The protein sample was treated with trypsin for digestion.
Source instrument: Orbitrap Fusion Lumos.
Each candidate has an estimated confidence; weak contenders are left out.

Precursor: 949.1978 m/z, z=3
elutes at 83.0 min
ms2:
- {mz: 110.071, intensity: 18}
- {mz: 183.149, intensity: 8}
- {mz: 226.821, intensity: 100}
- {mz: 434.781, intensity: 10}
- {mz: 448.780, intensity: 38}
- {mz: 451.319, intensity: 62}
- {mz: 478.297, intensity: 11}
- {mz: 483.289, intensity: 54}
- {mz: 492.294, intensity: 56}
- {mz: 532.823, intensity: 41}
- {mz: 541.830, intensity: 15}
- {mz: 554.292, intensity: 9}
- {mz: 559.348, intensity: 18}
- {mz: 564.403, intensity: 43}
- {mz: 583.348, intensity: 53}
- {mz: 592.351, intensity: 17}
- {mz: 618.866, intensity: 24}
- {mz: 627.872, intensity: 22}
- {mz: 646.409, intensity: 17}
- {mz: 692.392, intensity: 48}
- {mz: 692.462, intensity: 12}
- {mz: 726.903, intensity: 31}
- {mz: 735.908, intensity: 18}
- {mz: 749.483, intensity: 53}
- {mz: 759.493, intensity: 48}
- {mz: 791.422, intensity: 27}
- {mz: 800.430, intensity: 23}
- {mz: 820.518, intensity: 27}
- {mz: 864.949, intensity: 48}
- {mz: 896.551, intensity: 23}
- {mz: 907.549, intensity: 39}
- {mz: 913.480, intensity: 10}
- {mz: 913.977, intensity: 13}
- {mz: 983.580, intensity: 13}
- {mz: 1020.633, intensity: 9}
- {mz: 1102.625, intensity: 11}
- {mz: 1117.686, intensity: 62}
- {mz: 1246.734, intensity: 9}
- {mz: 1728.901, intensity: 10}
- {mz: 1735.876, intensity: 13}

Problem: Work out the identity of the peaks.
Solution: 110.071 is imm H | 448.780 is b5^2+ | 451.319 is y1 | 483.289 is b6-H2O^2+ | 492.294 is b6^2+ | 532.823 is b7-H2O^2+ | 541.830 is b7^2+ | 554.292 is PLSAGQ internal | 559.348 is y8^2+ | 564.403 is y2 | 583.348 is b8-H2O^2+ | 592.351 is b8^2+ | 618.866 is b9-H2O^2+ | 627.872 is b9^2+ | 646.409 is b3 | 692.392 is b10^2+ | 692.462 is y3 | 726.903 is b11-H2O^2+ | 735.908 is b11^2+ | 749.483 is y4 | 759.493 is b4 | 791.422 is b12-H2O^2+ | 800.430 is b12^2+ | 820.518 is y5 | 864.949 is b13^2+ | 896.551 is b5 | 907.549 is y6 | 913.480 is b14^2+ | 913.977 is b14^2+ iso1 | 983.580 is b6 | 1020.633 is y7 | 1117.686 is y8 | 1246.734 is y9 | 1728.901 is b13

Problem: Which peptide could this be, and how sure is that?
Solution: [TMTpro]-LDLLHSVTAESEEPLSAGQIK[TMTpro] (secure, 99%)

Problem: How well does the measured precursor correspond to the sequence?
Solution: Since the calculated m/z is 949.1983, the error works out to -0.5 ppm.

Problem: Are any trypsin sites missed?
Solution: Zero.

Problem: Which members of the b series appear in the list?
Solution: b3, b4, b5, b6, b7, b8, b9, b10, b11, b12, b13 and b14.